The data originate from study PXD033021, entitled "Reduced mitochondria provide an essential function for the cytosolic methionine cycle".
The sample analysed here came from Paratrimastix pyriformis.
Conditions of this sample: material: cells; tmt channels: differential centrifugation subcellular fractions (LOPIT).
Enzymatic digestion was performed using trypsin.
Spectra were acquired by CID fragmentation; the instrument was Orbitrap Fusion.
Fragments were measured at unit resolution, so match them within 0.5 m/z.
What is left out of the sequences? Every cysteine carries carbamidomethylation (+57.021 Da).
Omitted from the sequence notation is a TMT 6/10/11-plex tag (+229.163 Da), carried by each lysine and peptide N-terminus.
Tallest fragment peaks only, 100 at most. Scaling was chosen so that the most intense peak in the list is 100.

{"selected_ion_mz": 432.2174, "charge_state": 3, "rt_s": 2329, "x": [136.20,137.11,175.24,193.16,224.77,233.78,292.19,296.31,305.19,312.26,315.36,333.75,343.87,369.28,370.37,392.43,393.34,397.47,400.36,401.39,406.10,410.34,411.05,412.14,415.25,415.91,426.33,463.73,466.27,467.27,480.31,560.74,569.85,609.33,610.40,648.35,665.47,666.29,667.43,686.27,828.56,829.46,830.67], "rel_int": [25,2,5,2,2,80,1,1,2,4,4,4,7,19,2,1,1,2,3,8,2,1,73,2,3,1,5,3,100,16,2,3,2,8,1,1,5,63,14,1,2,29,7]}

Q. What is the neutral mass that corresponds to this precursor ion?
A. In daltons, 1293.630, from (m/z − 1.00728) × 3.

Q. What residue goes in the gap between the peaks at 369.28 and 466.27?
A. The gap equals 96.99 and corresponds to proline (P), which has a residue mass of 97.05.

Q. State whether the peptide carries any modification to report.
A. No, none to report.

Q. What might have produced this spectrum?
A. YSEGYPGHR [0.99]

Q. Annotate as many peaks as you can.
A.
ion	m/z
y1	175.24
y2	312.26
y3	369.28
y4	466.27
y4(2+)	233.78
y5(2+)	315.36
y6(2+)	343.87
b1	393.34
b2	480.31
b3	609.33
b4	666.29
b4(2+)	333.75
b5	829.46
b5(2+)	415.25
b6(2+)	463.73
b8(2+)	560.74
prec-H2O(3+)	426.33
Imm-Y	136.20
y3 iso1	370.37
y4 iso1	467.27
b3 iso1	610.40
b4 iso1	667.43

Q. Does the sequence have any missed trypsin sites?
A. No site was missed.

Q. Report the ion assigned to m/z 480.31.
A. At m/z 480.31 the ion is b2, which denotes the first 2 residues (YS), charge 1+.

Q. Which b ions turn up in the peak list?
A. b1, b2, b3, b4, b5, b6 and b8.